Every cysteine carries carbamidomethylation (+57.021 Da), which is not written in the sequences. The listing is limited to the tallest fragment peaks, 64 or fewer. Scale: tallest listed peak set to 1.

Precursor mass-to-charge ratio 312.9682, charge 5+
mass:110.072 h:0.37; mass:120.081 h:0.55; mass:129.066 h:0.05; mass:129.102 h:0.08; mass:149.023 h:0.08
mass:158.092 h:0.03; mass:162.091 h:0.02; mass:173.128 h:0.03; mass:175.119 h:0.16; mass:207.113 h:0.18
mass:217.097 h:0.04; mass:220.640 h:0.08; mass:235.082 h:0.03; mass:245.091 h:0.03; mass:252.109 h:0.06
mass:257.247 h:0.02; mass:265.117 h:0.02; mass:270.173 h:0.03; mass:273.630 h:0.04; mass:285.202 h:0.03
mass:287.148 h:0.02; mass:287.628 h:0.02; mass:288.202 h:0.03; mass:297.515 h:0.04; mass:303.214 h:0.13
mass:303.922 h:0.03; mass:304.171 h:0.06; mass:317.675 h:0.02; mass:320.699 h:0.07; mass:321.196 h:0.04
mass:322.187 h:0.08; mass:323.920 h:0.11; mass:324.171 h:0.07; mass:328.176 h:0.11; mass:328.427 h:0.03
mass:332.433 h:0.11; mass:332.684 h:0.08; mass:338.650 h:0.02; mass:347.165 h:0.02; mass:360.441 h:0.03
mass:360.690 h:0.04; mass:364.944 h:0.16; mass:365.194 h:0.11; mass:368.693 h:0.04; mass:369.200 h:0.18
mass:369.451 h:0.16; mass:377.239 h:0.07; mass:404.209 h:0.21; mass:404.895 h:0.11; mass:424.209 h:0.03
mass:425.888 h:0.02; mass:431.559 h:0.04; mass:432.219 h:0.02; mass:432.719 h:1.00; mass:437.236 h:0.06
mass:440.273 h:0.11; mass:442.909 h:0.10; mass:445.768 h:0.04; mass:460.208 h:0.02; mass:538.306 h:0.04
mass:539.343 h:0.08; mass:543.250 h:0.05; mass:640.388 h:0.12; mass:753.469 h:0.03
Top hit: SFNHNAHLTVHKR
P(correct): 99%
Modified residues: none | Molecular formula: C68H105N25O18 | Calculated monoisotopic mass: 1559.8069 Da | Precursor error: -1.5 ppm | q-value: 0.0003 | Precursor neutral mass: 1559.805 Da | Order not fixed by the main ion series: S1-F2
Fragment matches:
y1 175.119
y2 303.214
y3 440.273
y3++ 220.640
y4 539.343
y4++ 270.173
y5 640.388
y5++ 320.699
y6 753.469
y6++ 377.239
y7++ 445.768
y7+++ 297.515
y8+++ 321.196
y9++ 538.306
y10+++ 404.895
y11+++ 442.909
y1-NH3 158.092
y2-H2O 285.202
b2-H2O 217.097
a2 207.113
int NH 252.109
int AHL 322.187
int HNAH 460.208
imm. H 110.072
imm. F 120.081

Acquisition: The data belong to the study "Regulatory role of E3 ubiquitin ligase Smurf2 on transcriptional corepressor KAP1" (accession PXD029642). Taxon: Homo sapiens. Sample conditions: strain: HEK293T; material: cells; genotype: FLAG-KAP1 overexpression. Digest: trypsin. Peptides were fragmented with HCD and the spectra were recorded on Q Exactive.